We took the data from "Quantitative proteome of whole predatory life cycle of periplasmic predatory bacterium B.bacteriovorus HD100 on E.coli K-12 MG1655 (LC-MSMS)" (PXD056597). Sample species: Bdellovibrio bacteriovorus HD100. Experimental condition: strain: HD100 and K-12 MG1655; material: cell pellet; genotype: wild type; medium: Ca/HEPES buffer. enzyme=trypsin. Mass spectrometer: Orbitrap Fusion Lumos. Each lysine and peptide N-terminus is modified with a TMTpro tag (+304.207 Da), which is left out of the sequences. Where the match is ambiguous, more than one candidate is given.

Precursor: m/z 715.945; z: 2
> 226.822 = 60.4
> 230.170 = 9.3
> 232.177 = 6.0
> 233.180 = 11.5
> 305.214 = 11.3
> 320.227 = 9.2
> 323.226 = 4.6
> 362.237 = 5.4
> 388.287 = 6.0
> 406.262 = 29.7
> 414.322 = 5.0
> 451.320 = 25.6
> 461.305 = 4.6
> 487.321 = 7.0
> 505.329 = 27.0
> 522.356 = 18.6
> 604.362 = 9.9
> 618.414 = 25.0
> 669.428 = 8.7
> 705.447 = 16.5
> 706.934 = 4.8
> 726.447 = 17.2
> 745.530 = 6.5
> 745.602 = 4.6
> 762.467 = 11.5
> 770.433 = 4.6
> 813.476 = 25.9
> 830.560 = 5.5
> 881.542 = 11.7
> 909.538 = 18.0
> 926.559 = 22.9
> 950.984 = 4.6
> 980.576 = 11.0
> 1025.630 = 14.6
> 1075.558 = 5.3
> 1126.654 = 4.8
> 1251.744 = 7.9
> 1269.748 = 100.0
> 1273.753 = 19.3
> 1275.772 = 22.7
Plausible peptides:
1. TVLSGFAK (confidence 0.99)
PTMs: only the fixed ones
Backbone bonds with an ion: 7 of 7
Protein: Uncharacterized protein (Bd3531, Q6MHL0)
Position in protein: 481-488
Taxon: Bdellovibrio bacteriovorus
Order taken from the database: none
Fragment assignments:
> 226.822 = 60.4 unknown
> 230.170 = 9.3 unknown
> 232.177 = 6.0 unknown
> 233.180 = 11.5 unknown
> 305.214 = 11.3 intact tag
> 320.227 = 9.2 unknown
> 323.226 = 4.6 unknown
> 362.237 = 5.4 unknown
> 388.287 = 6.0 unknown
> 406.262 = 29.7 b1
> 414.322 = 5.0 unknown
> 451.320 = 25.6 y1
> 461.305 = 4.6 unknown
> 487.321 = 7.0 b2-H2O
> 505.329 = 27.0 b2
> 522.356 = 18.6 y2
> 604.362 = 9.9 unknown
> 618.414 = 25.0 b3
> 669.428 = 8.7 y3
> 705.447 = 16.5 b4
> 706.934 = 4.8 prec-H2O++
> 726.447 = 17.2 y4
> 745.530 = 6.5 unknown
> 745.602 = 4.6 unknown
> 762.467 = 11.5 b5
> 770.433 = 4.6 unknown
> 813.476 = 25.9 y5
> 830.560 = 5.5 unknown
> 881.542 = 11.7 a6
> 909.538 = 18.0 b6
> 926.559 = 22.9 y6
> 950.984 = 4.6 unknown
> 980.576 = 11.0 b7
> 1025.630 = 14.6 y7
> 1075.558 = 5.3 unknown
> 1126.654 = 4.8 unknown
> 1251.744 = 7.9 unknown
> 1269.748 = 100.0 unknown
> 1273.753 = 19.3 unknown
> 1275.772 = 22.7 unknown